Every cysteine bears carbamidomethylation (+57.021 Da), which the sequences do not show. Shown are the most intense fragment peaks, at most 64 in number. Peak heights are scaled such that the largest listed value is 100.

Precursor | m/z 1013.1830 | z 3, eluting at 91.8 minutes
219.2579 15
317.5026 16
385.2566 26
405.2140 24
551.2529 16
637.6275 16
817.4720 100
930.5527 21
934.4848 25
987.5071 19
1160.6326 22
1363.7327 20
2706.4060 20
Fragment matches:
mz,ion
385.2566,y3+
405.2140,int AYK(ac)
817.4720,y7+
930.5527,y8+
1160.6326,y10+
Leading candidate: EAAENSLVAYK(ac)AASDIAMTELPPTHPIR (prob. 55%); (ac)-EAAENSLVAYKAASDIAMTELPPTHPIR (prob. 5%)
Same sequence; the site is what is uncertain.

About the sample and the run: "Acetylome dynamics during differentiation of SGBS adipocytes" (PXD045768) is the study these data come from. Sample: Homo sapiens. The study follows how protein lysine acetylation changes as human SGBS preadipocytes differentiate into mature adipocytes. Cells were sampled at the start of differentiation (day 0), at an intermediate stage (day 6) and at the end (day 12), in triplicate. Acetylated peptides were enriched and measured by label-free proteomics alongside the complementary proteome. The sample: strain: SGBS; material: differentiating adipocytes (cells); treatment: adipogenic differentiation; extract: acetyl-lysine immunoaffinity enriched peptides. The digest was prepared with trypsin. What were the spectra measured on? Q Exactive HF.